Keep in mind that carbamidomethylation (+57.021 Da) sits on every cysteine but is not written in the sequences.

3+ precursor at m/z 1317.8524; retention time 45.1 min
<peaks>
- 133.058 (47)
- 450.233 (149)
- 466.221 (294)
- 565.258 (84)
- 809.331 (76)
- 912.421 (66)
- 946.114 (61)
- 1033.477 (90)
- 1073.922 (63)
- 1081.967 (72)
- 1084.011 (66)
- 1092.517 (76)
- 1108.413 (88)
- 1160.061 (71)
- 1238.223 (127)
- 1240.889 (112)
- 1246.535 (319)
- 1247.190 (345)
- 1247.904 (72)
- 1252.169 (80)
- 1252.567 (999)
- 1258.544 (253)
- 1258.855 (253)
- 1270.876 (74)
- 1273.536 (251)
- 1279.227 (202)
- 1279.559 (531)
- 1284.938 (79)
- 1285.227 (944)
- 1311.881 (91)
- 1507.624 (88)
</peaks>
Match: unknown

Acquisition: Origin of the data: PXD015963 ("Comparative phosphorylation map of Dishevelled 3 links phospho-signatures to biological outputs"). The sample under study is from Homo sapiens. The sample: strain: HEK293T; material: cells, anti-FLAG immunoprecipitate (DVL3 gel band); genotype: FLAG-DVL3 overexpression; treatment: control (empty vector pcDNA3); extract: TiO2 phosphopeptide enrichment. Proteins were subjected to digestion with trypsin. Spectra were acquired by HCD fragmentation; the instrument was LTQ Orbitrap Elite.